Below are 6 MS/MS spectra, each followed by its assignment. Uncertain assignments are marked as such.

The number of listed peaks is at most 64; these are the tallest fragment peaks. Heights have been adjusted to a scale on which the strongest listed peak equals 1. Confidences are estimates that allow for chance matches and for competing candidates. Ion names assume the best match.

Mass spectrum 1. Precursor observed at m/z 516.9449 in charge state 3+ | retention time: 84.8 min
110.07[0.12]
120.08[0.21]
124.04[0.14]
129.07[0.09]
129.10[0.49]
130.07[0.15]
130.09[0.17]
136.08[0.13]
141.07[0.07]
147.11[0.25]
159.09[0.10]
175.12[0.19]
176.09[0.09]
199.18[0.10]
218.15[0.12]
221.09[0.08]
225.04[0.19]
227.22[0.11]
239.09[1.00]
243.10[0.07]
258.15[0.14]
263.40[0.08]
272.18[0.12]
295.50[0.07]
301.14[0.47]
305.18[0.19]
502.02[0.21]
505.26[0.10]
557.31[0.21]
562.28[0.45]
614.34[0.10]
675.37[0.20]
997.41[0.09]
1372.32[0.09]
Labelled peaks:
- y1 +K, 147.11
- y2 +A, 218.15
- y3 +S, 305.18
- y5 +AE, 505.26
- y6 +G, 562.28
- y7 +L, 675.37
- b2 +KE, 258.15
- b4 +WL, 557.31
- y1-H2O, 129.10
- y1-NH3, 130.09
- imm. W, 159.09
Interpretation: KEWLLGM(ox)LGAESAK
Estimated confidence: 0.99
PTMs: oxidation on M7; Theoretical neutral mass: 1547.8018 Da; Error: +7.2 ppm; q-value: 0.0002; Observed mass: 1547.813 Da

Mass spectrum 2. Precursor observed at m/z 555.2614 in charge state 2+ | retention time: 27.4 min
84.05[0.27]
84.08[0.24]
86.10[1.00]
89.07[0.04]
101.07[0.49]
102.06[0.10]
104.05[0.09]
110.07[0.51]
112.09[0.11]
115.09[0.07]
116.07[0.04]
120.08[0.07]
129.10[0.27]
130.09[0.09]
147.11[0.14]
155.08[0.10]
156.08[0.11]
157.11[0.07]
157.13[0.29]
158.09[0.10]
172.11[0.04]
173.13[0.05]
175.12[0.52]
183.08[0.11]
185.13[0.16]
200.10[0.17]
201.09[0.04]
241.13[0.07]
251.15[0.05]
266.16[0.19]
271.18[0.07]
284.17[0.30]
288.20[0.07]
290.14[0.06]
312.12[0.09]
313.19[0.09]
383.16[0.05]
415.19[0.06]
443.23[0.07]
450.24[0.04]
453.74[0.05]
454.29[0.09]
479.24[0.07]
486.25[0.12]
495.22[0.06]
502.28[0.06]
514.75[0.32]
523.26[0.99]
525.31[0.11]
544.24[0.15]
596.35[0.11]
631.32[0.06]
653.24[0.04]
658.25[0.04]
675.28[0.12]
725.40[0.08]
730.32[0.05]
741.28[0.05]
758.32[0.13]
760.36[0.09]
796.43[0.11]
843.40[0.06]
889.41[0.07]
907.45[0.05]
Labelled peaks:
- y1 +R, 175.12
- y2 +I, 288.20
- b3 +REE, 415.19
- b4 +E, 544.24
- b5 +M, 675.28
- y1-H2O, 157.11
- y1-NH3, 158.09
- y2-NH3, 271.18
- y4-CH4SO, 502.28
- y5-CH4SO, 631.32
- y6-CH4SO, 760.36
- y7-CH4SO, 889.41
- b5-NH3, 658.25
- b6-CH4SO, 758.32
- parent-CH4SO++, 523.26
- imm. E-H2O, 84.05
- imm. L/I, 86.10
- imm. E, 102.06
- imm. M, 104.05
- imm. R-NH3, 112.09
Interpretation: REEEMM(ox)IR
Estimated confidence: 0.95
Next best: REEEM(ox)MIR (prob. 0.05)
Too few site-determining ions to place the modification firmly.
PTMs: oxidation on M6; Theoretical neutral mass: 1108.5005 Da; Error: +7.0 ppm; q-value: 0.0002; Observed mass: 1108.508 Da

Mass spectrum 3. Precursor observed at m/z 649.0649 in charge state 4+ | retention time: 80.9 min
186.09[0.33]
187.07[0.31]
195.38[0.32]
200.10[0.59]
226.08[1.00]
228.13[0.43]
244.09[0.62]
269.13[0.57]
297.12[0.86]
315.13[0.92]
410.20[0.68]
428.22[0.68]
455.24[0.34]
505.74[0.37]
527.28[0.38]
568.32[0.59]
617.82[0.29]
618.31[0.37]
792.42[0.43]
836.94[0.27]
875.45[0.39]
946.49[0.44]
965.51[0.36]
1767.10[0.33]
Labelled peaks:
- y4, 455.24
- y5 +L, 568.32
- y7 +SH, 792.42
- y9++ +AM(ox), 505.74
- b2 +EN, 244.09
- b3 +A, 315.13
- b4 +L, 428.22
- b5 +V, 527.28
- y8-CH4SO, 875.45
- y9-CH4SO, 946.49
- b2-H2O, 226.08
- b3-H2O, 297.12
- b4-H2O, 410.20
- NA internal, 186.09
- AD internal, 187.07
- QA internal, 200.10
- VQ internal, 228.13
Interpretation: ENALVQMADGNQAQLAM(ox)SHLNGHK
Estimated confidence: 0.60
Next best: ENALVQM(ox)ADGNQAQLAMSHLNGHK (prob. 0.25)
Too few site-determining ions to place the modification firmly.
Observed mass: 2592.230 Da

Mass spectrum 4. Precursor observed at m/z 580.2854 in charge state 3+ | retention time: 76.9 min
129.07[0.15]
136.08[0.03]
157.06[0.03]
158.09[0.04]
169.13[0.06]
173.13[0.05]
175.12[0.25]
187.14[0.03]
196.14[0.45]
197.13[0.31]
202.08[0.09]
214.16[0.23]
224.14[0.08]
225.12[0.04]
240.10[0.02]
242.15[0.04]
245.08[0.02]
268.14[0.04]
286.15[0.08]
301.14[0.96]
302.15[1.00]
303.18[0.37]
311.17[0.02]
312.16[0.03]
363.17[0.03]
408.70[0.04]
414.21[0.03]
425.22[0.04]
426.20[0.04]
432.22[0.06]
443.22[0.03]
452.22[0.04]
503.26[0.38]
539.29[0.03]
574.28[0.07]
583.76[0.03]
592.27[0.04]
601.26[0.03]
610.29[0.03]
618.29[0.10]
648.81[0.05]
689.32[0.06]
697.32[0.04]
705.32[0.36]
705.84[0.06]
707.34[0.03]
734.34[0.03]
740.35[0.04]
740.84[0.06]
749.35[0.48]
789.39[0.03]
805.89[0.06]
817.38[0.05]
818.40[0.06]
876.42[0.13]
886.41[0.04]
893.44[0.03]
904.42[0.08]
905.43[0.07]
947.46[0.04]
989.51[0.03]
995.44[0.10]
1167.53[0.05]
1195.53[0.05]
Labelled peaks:
- y1 +R, 175.12
- y7++, 432.22
- y13++, 749.35
- y14++ +L, 805.89
- b2 +QL, 242.15
- b7, 789.39
- b8 +S, 876.42
- y1-NH3, 158.09
- y13-H2O++, 740.35
- y13-NH3++, 740.84
- b2-H2O, 224.14
- b2-NH3, 225.12
- a2, 214.16
- parent-H2O+++, 574.28
Interpretation: QLELMSSSKSQEESR
Estimated confidence: 0.90
PTMs: none; Theoretical neutral mass: 1737.8203 Da; Error: +8.1 ppm; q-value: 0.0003; Observed mass: 1737.834 Da

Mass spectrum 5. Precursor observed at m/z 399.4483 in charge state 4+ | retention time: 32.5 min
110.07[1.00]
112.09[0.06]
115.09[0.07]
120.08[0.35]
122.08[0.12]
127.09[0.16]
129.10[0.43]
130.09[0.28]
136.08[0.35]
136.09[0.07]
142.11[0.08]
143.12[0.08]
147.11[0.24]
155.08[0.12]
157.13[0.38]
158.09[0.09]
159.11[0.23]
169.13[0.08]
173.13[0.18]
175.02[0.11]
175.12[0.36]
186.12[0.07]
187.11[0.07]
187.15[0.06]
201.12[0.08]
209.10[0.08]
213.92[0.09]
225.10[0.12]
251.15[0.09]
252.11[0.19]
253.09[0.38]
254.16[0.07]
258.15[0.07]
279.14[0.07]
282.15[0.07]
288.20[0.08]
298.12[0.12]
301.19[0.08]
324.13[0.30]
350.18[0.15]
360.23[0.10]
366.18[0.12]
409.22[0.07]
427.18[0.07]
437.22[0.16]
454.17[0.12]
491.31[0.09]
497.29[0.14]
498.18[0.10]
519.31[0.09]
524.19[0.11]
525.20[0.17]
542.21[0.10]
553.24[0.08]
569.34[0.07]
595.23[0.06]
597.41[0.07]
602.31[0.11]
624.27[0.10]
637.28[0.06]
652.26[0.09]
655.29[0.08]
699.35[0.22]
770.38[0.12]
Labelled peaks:
- y1 +K, 147.11
- y3 +NV, 360.23
- y4 +H, 497.29
- y6 +SD, 699.35
- y6++, 350.18
- y7 +A, 770.38
- b4, 437.22
- y1-H2O, 129.10
- y1-NH3, 130.09
- a2, 157.13
- a4, 409.22
- SVA internal, 258.15
- DHA internal, 324.13
- LDH internal, 366.18
- HAMS internal, 427.18
- SDHN internal, 454.17
- imm. H, 110.07
Interpretation: ALDHAMSVASDHNVK
Estimated confidence: 0.90
PTMs: none; Theoretical neutral mass: 1593.7569 Da; Error: +4.5 ppm; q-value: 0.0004; Observed mass: 1593.764 Da

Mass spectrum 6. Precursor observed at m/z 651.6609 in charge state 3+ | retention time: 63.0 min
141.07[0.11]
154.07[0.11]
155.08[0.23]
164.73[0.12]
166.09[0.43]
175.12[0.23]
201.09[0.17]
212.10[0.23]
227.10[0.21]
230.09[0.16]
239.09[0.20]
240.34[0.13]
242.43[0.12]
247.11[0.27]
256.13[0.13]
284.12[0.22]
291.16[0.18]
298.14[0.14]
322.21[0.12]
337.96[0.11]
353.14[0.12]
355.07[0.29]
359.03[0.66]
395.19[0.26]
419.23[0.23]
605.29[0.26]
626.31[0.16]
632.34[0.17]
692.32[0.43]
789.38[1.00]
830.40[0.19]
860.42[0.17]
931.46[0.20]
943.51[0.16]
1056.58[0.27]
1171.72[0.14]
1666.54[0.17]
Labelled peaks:
- y3 +GSK, 291.16
- y5 +GA, 419.23
- y7 +GE, 605.29
- y8 +S, 692.32
- y9 +P, 789.38
- y9++, 395.19
- y10 +A, 860.42
- y11 +A, 931.46
- b2-H2O, 141.07
- b3-H2O, 212.10
- APS internal, 256.13
- EGP internal, 284.12
Interpretation: ASAEGPLLGPEAAPSGEGAGSK
Estimated confidence: 0.90
PTMs: none; Theoretical neutral mass: 1951.9487 Da; Error: +6.2 ppm; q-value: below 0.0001; Observed mass: 1951.961 Da

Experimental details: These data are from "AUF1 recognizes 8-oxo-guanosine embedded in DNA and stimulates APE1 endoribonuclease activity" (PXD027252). Sample source (organism): Homo sapiens. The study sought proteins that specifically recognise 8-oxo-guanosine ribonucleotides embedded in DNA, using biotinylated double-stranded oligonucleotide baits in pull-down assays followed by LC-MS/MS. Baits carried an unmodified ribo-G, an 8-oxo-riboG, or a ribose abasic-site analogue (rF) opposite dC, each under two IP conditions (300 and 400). The peptides come from proteins digested with trypsin. Spectra were recorded on Q Exactive using HCD fragmentation.